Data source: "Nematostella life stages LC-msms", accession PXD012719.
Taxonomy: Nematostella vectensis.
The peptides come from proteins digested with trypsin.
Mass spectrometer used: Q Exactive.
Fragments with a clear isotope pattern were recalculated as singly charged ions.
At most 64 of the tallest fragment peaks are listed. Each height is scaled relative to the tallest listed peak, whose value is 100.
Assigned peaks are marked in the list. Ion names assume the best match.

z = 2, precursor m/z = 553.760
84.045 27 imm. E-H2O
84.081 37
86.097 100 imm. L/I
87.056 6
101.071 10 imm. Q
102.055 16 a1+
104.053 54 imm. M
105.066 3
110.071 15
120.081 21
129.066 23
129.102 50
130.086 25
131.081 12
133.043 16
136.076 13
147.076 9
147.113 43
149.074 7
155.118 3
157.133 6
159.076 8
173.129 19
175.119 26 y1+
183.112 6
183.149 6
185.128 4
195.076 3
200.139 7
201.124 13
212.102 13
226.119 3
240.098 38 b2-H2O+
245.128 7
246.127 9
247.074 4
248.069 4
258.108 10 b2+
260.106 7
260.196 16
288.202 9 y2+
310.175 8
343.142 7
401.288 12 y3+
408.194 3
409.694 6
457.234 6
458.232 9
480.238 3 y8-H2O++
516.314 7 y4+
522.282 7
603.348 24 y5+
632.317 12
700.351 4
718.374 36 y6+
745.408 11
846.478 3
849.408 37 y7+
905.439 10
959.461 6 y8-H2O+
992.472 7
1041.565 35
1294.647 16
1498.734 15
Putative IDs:
* EQMDSDIIR, 0.99
Modifications: none
Elemental formula: C44H75N13O18S
Calculated mass: 1105.5074 Da
Intensity explained: 42%
Cleavages seen: 7 of 8
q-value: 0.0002
Protein: dynamin GTPase (NEMVEDRAFT_v1g191557, A7SN34)
Taxon: Nematostella vectensis
Precursor neutral mass: 1105.505 Da
Order taken from the database: E1-Q2